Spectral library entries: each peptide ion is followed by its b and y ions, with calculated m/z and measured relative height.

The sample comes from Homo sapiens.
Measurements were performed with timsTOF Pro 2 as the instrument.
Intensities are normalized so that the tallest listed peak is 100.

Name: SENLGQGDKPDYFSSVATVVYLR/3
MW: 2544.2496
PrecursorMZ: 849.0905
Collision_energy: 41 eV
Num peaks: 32
331.125 62 b3
411.248 76 y7++
444.209 29 b4
451.266 57 y3
501.230 32 b5
550.335 74 y4
629.289 51 b6
649.403 49 y5
652.791 44 b12++
686.310 67 b7
726.326 47 b13++
750.451 37 y6
769.842 46 b14++
801.337 50 b8
808.920 37 y14++
813.358 64 b15++
821.488 100 y7
872.967 59 y15++
898.410 58 b17++
920.556 56 y8
958.991 60 y17++
998.468 22 b19++
1007.588 23 y9
1023.021 31 y18++
1051.531 52 y19++
1094.620 42 y10
1141.512 28 b11
1165.095 48 y21++
1241.689 44 y11
1304.575 43 b12
1451.644 44 b13
1616.832 40 y14

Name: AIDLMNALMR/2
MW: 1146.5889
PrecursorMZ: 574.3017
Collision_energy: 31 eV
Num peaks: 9
300.155 44 b3
419.243 45 y3
490.281 42 y4
544.280 7 b5
604.324 100 y5
735.364 36 y6
842.444 34 b8
848.448 77 y7
963.475 58 y8

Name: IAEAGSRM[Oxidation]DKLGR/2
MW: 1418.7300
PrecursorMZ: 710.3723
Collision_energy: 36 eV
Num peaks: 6
442.230 51 b5
685.363 100 b7
735.382 66 y6
947.425 49 b9
978.515 74 y8
1075.520 55 b10

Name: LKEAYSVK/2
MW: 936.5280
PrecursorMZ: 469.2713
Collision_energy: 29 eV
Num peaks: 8
242.186 57 b2
246.181 67 y2
333.213 59 y3
496.277 53 y4
567.314 49 y5
696.356 100 y6
791.430 22 b7
824.451 57 y7

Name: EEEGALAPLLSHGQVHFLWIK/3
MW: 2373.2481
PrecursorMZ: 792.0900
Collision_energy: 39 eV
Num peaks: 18
388.135 41 b3
445.157 31 b4
516.194 42 b5
629.278 35 b6
700.315 56 b7
789.451 47 y13++
837.978 45 y14++
873.496 100 y15++
910.452 23 b9
930.038 60 y16++
942.556 42 y7
965.557 39 y17++
994.067 44 y18++
1058.589 23 y19++
1123.110 47 y20++
1127.636 37 y9
1264.695 26 y10
1464.811 25 y12

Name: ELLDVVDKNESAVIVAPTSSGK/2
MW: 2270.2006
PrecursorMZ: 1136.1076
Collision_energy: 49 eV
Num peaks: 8
570.313 88 b5
576.299 98 y6
647.336 53 y7
669.382 100 b6
784.409 99 b7
958.557 98 y10
1487.806 61 y15
1602.833 64 y16

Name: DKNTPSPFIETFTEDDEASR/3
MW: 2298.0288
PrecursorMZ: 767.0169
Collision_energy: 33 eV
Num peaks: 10
500.759 91 b9++
692.285 100 y6
706.812 74 y12++
821.327 34 y7
887.426 64 b8
920.915 96 y16++
922.375 76 y8
1069.443 44 y9
1170.491 56 y10
1230.600 91 b11

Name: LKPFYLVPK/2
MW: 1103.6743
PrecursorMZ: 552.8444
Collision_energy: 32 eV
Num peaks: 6
242.186 61 b2
619.381 52 y5
766.450 51 y6
861.523 34 b7
863.503 100 y7
991.598 25 y8

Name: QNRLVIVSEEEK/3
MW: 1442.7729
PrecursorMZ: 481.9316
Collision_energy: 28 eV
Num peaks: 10
399.210 50 b3
417.216 26 y7++
512.294 29 b4
611.362 100 b5
621.273 93 y5
649.341 14 b11++
720.341 41 y6
724.446 69 b6
823.515 39 b7
833.425 33 y7

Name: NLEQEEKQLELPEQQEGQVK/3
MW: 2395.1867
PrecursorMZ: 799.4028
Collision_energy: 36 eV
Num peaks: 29
357.177 37 b3
374.240 30 y3
485.235 32 b4
500.241 30 b8++
521.762 82 y9++
556.783 36 b9++
560.304 29 y5
578.304 51 y10++
614.278 25 b5
621.304 43 b10++
677.846 100 b11++
688.362 30 y6
743.321 19 b6
816.421 9 y7
871.416 6 b7
891.965 50 y15++
945.464 41 y8
956.487 32 y16++
999.474 32 b8
1011.984 37 b17++
1020.516 8 y17++
1042.516 44 y9
1085.037 49 y18++
1112.558 26 b9
1155.600 50 y10
1241.601 14 b10
1284.643 30 y11
1354.685 19 b11
1397.727 33 y12

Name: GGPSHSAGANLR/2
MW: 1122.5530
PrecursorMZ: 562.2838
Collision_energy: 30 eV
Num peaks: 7
436.194 64 b5
523.226 38 b6
530.305 87 y5
594.263 100 b7
688.374 53 y7
912.465 67 y9
949.449 57 b11

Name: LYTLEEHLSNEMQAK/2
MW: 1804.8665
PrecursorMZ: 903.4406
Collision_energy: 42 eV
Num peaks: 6
620.329 66 b5
807.367 47 y7
886.430 100 b7
999.515 59 b8
1460.673 85 b12
1659.768 91 b14

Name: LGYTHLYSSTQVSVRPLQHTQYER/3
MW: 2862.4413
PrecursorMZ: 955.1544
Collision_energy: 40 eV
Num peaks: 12
572.283 78 b5
595.283 98 y4
685.367 100 b6
848.430 46 b7
935.462 18 b8
965.000 68 y16++
1008.516 98 y17++
1022.494 60 b9
1090.048 88 y18++
1146.590 78 y19++
1171.585 48 y9
1215.120 87 y20++